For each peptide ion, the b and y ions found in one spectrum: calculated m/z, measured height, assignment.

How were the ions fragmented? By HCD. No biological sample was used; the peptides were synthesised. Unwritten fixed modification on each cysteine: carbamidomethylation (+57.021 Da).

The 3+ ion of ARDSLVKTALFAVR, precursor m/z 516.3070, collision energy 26
175.119(11) = y1
228.146(2) = b2
246.650(1) = y4 2+
272.148(1) = b5 2+
274.187(4) = y2
303.192(5) = y5 2+
321.682(3) = b6 2+
338.711(1) = y6 2+
343.172(6) = b3
345.224(19) = y3
385.730(6) = b7 2+
389.235(10) = y7 2+
430.204(3) = b4
436.253(46) = b8 2+
453.282(31) = y8 2+
471.772(31) = b9 2+
492.293(68) = y4
502.816(4) = y9 2+
528.314(16) = b10 2+
543.289(35) = b5
601.848(3) = b11 2+
602.874(5) = y11 2+
605.377(51) = y5
637.367(3) = b12 2+
642.357(100) = b6
660.388(6) = y12 2+
676.414(46) = y6
686.901(3) = b13 2+
770.452(33) = b7
777.462(60) = y7
871.500(1) = b8
905.557(7) = y8
1004.625(1) = y9

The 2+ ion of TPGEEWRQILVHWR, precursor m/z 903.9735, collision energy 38
175.119(100) = y1
256.129(11) = b3
361.198(27) = y2
385.172(16) = b4
498.257(23) = y3
549.272(11) = b9 2+
597.326(16) = y4
647.370(25) = y9 2+
710.410(21) = y5
804.923(17) = y12 2+
823.494(18) = y6
853.450(13) = y13 2+
856.395(16) = b7
951.552(46) = y7
1309.690(20) = b11
1446.749(14) = b12

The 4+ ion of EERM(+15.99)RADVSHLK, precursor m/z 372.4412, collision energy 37
147.113(100) = y1
199.132(36) = y3 2+
242.648(8) = y4 2+
260.197(63) = y2
292.182(12) = y5 2+
349.695(6) = y6 2+
385.214(27) = y7 2+
397.256(30) = y3
415.194(8) = b3
452.701(73) = b7 2+
484.288(49) = y4
502.235(4) = b8 2+
545.751(7) = b9 2+
583.356(10) = y5
698.383(6) = y6
769.420(4) = y7

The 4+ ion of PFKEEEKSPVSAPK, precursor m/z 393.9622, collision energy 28
122.586(1) = y2 2+
147.113(9) = y1
158.105(1) = y3 2+
201.621(3) = y4 2+
244.166(97) = y2
245.128(6) = b2
251.637(1) = b4 2+
299.682(10) = y6 2+
315.203(12) = y3
316.158(1) = b5 2+
325.831(5) = b8 3+
358.182(46) = b9 3+
373.223(2) = b3
380.679(1) = b6 2+
391.205(5) = b10 3+
402.235(100) = y4
407.245(1) = y8 2+
420.215(3) = b11 3+
443.573(2) = y12 3+
443.894(3) = b12 3+
444.727(13) = b7 2+
488.243(26) = b8 2+
492.596(10) = y13 3+
501.303(8) = y5
536.288(1) = y10 2+
536.769(15) = b9 2+
586.303(3) = b10 2+
598.356(5) = y6
600.809(2) = y11 2+
629.819(2) = b11 2+
631.309(1) = b5
664.856(1) = y12 2+
665.338(3) = b12 2+
685.388(2) = y7
760.351(2) = b6
888.446(1) = b7
975.478(2) = b8

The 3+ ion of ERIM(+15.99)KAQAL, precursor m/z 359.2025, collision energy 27
132.102(100) = y1
203.139(17) = y2
286.151(15) = b2
337.686(4) = b5 2+
373.205(19) = b6 2+
395.728(3) = y7 2+
399.235(25) = b3
437.234(11) = b7 2+
472.753(20) = b8 2+
530.330(4) = y5
546.270(57) = b4
674.365(9) = b5
677.365(3) = y6
745.403(11) = b6

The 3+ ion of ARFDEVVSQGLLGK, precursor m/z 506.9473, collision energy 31
147.113(9) = y1
159.113(2) = y3 2+
188.111(1) = b3 2+
204.134(17) = y2
244.166(1) = y5 2+
308.195(2) = y6 2+
310.145(4) = b5 2+
317.218(16) = y3
351.711(5) = y7 2+
359.680(4) = b6 2+
401.245(2) = y8 2+
409.214(3) = b7 2+
430.302(4) = y4
450.779(1) = y9 2+
452.730(2) = b8 2+
487.324(31) = y5
490.241(13) = b4
545.270(2) = b10 2+
615.382(13) = y6
619.283(83) = b5
702.414(78) = y7
718.352(100) = b6
801.483(22) = y8
817.420(18) = b7
904.452(2) = b8
1089.532(2) = b10

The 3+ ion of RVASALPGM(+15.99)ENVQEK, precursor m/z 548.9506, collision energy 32
147.113(5) = y1
276.155(5) = y2
299.687(1) = b6 2+
327.214(1) = b3
348.214(1) = b7 2+
376.724(1) = b8 2+
404.214(6) = y3
414.246(3) = b4
447.205(2) = y7 2+
450.242(1) = b9 2+
475.716(1) = y8 2+
485.283(66) = b5
503.282(4) = y4
524.242(82) = y9 2+
580.784(1) = y10 2+
598.367(100) = b6
617.325(8) = y5
621.319(1) = b12 2+
746.368(10) = y6
752.441(6) = b8
893.403(6) = y7
899.477(1) = b9
950.425(15) = y8
1047.478(18) = y9

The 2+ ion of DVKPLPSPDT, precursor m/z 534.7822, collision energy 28
120.066(18) = y1
215.103(13) = b2
235.092(3) = y2
325.697(3) = b6 2+
332.145(100) = y3
343.198(6) = b3
369.213(2) = b7 2+
417.740(1) = b8 2+
419.177(7) = y4
427.735(1) = y8 2+
440.250(4) = b4
475.253(2) = b9 2+
477.269(1) = y9 2+
516.230(26) = y5
553.334(29) = b5
629.314(1) = y6
650.387(4) = b6
726.367(13) = y7
737.419(46) = b7
834.472(1) = b8
854.462(19) = y8
949.499(10) = b9

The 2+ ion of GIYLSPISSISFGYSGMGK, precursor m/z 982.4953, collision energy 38
147.113(9) = y1
171.113(22) = b2
204.134(34) = y2
334.176(100) = b3
335.175(29) = y3
392.196(38) = y4
447.260(5) = b4
479.228(65) = y5
534.292(8) = b5
631.345(2) = b6
642.292(26) = y6
699.313(68) = y7
846.381(47) = y8
933.413(67) = y9
1046.498(13) = y10
1133.530(17) = y11
1220.562(34) = y12
1333.646(4) = y13
1430.698(23) = y14
1517.730(8) = y15

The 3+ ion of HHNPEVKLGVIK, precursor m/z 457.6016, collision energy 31
138.066(5) = b2 2+
147.113(100) = y1
195.088(9) = b3 2+
243.614(10) = b4 2+
260.197(36) = y2
265.189(1) = y5 2+
275.125(89) = b2
308.135(57) = b5 2+
329.237(14) = y6 2+
357.670(6) = b6 2+
359.265(5) = y3
378.771(26) = y7 2+
389.168(85) = b3
416.287(40) = y4
421.717(6) = b7 2+
443.292(1) = y8 2+
486.221(1) = b4
491.818(25) = y9 2+
506.770(19) = b9 2+
529.371(77) = y5
548.840(14) = y10 2+
556.304(24) = b10 2+
612.846(8) = b11 2+
615.263(60) = b5
617.369(28) = y11 2+
657.466(50) = y6
714.332(48) = b6
756.534(32) = y7
842.427(6) = b7
955.511(1) = b8
982.630(20) = y9
1012.532(1) = b9
1096.672(2) = y10

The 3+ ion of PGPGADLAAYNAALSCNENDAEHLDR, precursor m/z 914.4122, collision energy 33
155.081(34) = b2
175.119(68) = y1
252.134(4) = b3
270.648(12) = y4 2+
290.146(45) = y2
309.156(19) = b4
335.169(2) = y5 2+
370.688(11) = y6 2+
380.193(50) = b5
403.230(52) = y3
428.201(8) = y7 2+
485.223(12) = y8 2+
495.220(67) = b6
540.289(97) = y4
606.766(7) = y10 2+
608.304(35) = b7
669.331(33) = y5
679.341(55) = b8
686.781(17) = y11 2+
730.297(29) = y12 2+
740.369(79) = y6
750.378(100) = b9
786.839(11) = y13 2+
822.358(3) = y14 2+
855.396(33) = y7
857.876(3) = y15 2+
913.441(53) = b10
969.438(59) = y8
996.429(6) = y17 2+
1027.484(40) = b11
1067.466(8) = y19 2+
1098.481(56) = y9
1098.521(56) = b12
1169.559(46) = b13
1181.522(4) = y21 2+
1212.524(46) = y10
1282.643(9) = b14
1372.555(45) = y11
1459.587(99) = y12
1572.671(28) = y13
1643.708(14) = y14
1714.745(7) = y15
1828.788(3) = y16